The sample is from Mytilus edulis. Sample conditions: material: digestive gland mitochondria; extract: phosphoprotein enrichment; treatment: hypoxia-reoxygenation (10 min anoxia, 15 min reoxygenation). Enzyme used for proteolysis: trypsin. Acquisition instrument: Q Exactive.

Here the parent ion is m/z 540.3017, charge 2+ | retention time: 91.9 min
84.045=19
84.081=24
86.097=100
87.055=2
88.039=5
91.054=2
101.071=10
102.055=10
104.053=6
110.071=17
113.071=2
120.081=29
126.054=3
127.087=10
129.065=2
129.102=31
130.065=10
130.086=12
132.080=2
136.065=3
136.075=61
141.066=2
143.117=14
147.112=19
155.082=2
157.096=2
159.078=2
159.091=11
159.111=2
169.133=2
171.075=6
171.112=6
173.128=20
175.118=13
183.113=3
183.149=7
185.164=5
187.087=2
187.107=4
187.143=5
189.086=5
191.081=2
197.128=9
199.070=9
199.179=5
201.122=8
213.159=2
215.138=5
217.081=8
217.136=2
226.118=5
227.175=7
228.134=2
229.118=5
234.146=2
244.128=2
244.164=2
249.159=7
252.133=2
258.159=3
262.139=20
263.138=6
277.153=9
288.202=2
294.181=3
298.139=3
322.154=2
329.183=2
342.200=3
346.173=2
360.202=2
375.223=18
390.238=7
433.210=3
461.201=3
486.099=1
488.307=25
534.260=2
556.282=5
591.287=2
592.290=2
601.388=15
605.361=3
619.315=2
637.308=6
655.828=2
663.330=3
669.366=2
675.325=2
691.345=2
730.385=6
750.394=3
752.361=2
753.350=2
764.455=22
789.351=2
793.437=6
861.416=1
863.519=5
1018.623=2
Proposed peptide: ESVYILLDK, almost certain
Modifications: none
Theoretical neutral mass: 1078.5910 Da
Matched intensity: 61%
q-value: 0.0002
Protein match: NCKAP1 (MEDL_45277, A0A8S3TV25)
Taxon: Mytilus edulis
Observed mass: 1078.589 Da
Labelled peaks: Imm-L/I = 86.097, Imm-Y = 136.075, y1-H2O = 129.102, y4 = 488.307, Imm-K-NH3 = 84.081, y6 = 764.455, y2 = 262.139, y1 = 147.112, Imm-E-H2O = 84.045, y3 = 375.223, y5 = 601.388, y1-NH3 = 130.086, a1 = 102.055, b2-H2O = 199.070, internal YI = 277.153, internal LD-CO = 201.122, b2 = 217.081, internal YI-CO = 249.159, internal YIL = 390.238, internal IL = 227.175, internal VY = 263.138, a2 = 189.086, internal LD = 229.118, Imm-D = 88.039, y7 = 863.519, internal IL-CO = 199.179, internal SV = 187.107, b4-H2O = 461.201, b3-H2O = 298.139, internal LLD = 342.200, internal SV-CO = 159.111, b5 = 592.290, y2-H2O = 244.128